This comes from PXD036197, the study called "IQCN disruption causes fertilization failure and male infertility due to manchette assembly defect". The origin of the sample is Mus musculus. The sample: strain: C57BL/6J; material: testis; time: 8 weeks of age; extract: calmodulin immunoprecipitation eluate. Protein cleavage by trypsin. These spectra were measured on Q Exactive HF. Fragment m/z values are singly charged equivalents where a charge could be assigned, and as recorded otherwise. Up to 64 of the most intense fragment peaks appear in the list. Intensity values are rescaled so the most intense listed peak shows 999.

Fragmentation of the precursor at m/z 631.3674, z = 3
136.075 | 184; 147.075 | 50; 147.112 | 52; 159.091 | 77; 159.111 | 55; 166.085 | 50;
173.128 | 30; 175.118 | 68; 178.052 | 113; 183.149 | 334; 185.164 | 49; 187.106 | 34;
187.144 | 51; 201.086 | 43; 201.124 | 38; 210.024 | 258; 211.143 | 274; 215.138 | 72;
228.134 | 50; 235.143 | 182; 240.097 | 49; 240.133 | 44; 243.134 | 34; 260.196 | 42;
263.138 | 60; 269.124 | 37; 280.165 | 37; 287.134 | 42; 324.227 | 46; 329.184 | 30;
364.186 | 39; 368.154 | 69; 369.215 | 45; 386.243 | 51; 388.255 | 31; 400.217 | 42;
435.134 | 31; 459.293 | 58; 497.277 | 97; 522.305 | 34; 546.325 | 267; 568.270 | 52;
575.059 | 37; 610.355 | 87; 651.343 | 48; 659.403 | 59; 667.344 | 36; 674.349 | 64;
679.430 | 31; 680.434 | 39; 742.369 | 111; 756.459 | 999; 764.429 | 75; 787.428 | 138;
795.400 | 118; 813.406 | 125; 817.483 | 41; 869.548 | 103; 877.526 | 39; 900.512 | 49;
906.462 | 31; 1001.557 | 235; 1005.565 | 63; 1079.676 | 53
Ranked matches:
1. VQGTVAEGAPIIPISAQLK [99%]
Chemical formula: C85H146N22O26; Calculated mass: 1891.0779 Da; Precursor mass error: +1.3 ppm; Matched intensity: 41%; Bonds covered: 11 of 18; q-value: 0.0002; Precursor neutral mass: 1891.080 Da; Peptide ends: one end was not made by the enzyme; Order not shown by the fragments: V1-Q2, G3-G8, P10-I11
Assignments:
ion	m/z
y7	756.46
y5	546.33
b9	813.41
b9-H2O	795.40
b8	742.37
y8	869.55
int. PISAQL	610.36
y6	659.40
y4	459.29
y10	1079.68
y1	147.11
b2	228.13
int. PII	324.23
int. PISA	369.22
y2	260.20
int. ISAQ	400.22
int. QGT	287.13
int. QGT-H2O	269.12
b7-H2O	667.34
y3	388.26